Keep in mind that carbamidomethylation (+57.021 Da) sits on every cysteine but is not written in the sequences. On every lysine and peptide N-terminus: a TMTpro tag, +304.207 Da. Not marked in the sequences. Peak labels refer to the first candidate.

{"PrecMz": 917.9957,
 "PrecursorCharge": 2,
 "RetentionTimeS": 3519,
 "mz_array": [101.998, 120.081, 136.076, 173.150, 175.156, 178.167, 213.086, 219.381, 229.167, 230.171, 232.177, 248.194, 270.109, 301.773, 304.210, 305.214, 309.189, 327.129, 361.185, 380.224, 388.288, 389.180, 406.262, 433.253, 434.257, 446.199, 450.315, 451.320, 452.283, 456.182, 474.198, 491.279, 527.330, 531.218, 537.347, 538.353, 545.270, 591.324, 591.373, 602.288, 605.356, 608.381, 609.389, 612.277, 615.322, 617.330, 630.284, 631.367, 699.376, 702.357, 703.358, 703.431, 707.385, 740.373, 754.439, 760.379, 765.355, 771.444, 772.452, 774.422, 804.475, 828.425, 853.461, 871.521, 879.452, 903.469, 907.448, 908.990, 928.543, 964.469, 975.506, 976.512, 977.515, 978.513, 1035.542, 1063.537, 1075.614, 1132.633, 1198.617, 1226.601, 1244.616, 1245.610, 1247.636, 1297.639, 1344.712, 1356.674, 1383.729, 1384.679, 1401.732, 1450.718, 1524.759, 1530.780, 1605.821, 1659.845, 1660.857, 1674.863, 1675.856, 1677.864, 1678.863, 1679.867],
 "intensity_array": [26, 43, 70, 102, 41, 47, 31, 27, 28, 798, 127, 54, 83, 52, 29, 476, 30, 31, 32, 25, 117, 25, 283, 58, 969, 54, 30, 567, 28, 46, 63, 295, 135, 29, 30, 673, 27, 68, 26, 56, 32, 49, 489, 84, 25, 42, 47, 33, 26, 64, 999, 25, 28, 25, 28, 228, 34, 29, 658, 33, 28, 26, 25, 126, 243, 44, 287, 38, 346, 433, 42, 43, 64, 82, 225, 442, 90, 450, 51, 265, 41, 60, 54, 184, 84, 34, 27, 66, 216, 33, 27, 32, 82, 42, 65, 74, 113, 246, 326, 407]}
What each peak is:
451.32	y_1 +K
538.35	y_2 +S
609.39	y_3 +A
772.45	y_4 +Y
871.52	y_5 +V
928.54	y_6 +G
1075.61	y_7 +F
1132.63	y_8 +G
1344.71	y_10 +PD
1401.73	y_11 +G
434.26	b_1 +E
491.28	b_2 +G
703.36	b_4 +PD
760.38	b_5 +G
907.45	b_6 +F
964.47	b_7 +G
1063.54	b_8 +V
1226.60	b_9 +Y
1297.64	b_10 +A
1384.68	b_11 +S
591.37	y_3-H2O
754.44	y_4-H2O
615.32	y_9-H2O++
1383.73	y_11-H2O
406.26	a_1
879.45	a_6
1035.54	a_8
1356.67	a_11
908.99	precursor-H2O++
213.09	int. PD
270.11	int. GPD
327.13	int. GPDG
361.19	int. GFGV
474.20	int. PDGFG
120.08	immonium F
136.08	immonium Y
305.21	cleaved tag
Sequence: EGPDGFGVYASK
Assignment confidence: confident
Alternatives: none
PTMs: only the fixed ones
Calculated mass: 1833.9758 Da
Precursor error: +0.6 ppm
Bonds covered: 10 of 11
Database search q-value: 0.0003
Observed mass: 1833.977 Da
Order taken from the database: P3-D4

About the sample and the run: Sample species: Arabidopsis thaliana. Conditions of this sample: material: seedlings; medium: MS solid medium. enzyme=trypsin. Tandem mass spectra were obtained on Q Exactive HF by means of HCD fragmentation.